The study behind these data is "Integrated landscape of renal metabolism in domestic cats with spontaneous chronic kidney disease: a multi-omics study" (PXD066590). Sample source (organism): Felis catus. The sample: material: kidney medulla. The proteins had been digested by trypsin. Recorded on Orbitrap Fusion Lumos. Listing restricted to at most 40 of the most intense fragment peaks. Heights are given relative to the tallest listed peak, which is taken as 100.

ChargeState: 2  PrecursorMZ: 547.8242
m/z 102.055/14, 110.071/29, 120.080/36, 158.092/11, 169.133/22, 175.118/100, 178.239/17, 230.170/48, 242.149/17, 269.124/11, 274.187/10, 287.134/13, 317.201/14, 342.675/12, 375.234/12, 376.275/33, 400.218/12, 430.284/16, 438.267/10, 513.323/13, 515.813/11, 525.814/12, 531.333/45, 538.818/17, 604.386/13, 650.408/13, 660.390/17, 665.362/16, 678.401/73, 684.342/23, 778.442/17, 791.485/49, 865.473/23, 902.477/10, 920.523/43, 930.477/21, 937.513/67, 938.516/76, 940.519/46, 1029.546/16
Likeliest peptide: [+229.1629]-SLTFLER
ID confidence: 99%
Chemical formula: C47[13C]4H84N11[15N]O14
Calculated monoisotopic mass: 1093.6334 Da
Precursor mass error: +0.4 ppm
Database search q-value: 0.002
Observed mass: 1093.634 Da
Order taken from the database: none
Ion assignments:
175.118	y1
665.362	y5
778.442	y6
317.201	b1
430.284	b2
531.333	b3
678.401	b4
791.485	b5
920.523	b6
158.092	y1-NH3
287.134	y2-NH3
400.218	y3-NH3
513.323	b3-H2O
660.390	b4-H2O
650.408	a4
538.818	prec-H2O^2
102.055	imm(E)
120.080	imm(F)
230.170	whole tag